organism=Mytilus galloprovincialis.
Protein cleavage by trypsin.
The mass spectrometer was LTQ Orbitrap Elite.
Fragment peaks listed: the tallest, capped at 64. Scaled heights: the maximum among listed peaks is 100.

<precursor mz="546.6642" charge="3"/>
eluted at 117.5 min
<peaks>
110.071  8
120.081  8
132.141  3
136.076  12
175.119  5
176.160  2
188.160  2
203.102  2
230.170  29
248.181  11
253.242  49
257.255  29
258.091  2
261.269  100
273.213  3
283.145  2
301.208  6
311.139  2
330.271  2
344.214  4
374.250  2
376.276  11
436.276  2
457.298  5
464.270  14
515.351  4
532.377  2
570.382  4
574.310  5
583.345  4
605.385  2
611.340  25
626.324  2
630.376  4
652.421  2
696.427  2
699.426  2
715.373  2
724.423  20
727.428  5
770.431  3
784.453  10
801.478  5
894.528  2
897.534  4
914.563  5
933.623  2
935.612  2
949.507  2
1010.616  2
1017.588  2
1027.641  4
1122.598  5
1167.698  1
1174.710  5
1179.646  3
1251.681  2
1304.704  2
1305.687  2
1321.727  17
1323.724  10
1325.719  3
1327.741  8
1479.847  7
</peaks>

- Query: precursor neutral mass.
  Taking the proton mass 1.00728 off the m/z and then multiplying by 3 gives 1636.971 Da.

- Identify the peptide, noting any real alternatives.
  (tmt)-AYFIIGPDRK(tmt) (confidence 99%)

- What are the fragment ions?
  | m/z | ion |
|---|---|
| 376.276 | y_1 |
| 532.377 | y_2 |
| 801.478 | y_5 |
| 914.563 | y_6 |
| 1027.641 | y_7 |
| 1174.710 | y_8 |
| 301.208 | b_1 |
| 464.270 | b_2 |
| 611.340 | b_3 |
| 724.423 | b_4 |
| 894.528 | b_6 |
| 515.351 | y_2-NH3 |
| 630.376 | y_3-NH3 |
| 727.428 | y_4-NH3 |
| 784.453 | y_5-NH3 |
| 897.534 | y_6-NH3 |
| 1010.616 | y_7-NH3 |
| 273.213 | a_1 |
| 436.276 | a_2 |
| 583.345 | a_3 |
| 696.427 | a_4 |
| 120.081 | immonium F |
| 136.076 | immonium Y |
| 230.170 | tag ion |

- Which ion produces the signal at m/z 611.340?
  m/z 611.340, ion b_3, the first 3 residues (AYF), charge 1+.

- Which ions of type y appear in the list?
  y1, y2, y5, y6, y7 and y8.

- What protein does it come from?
  Peroxiredoxin 6, 1-Cys peroxiredoxin (MGAL_10B004040, A0A8B6FA66), residues 137 to 146.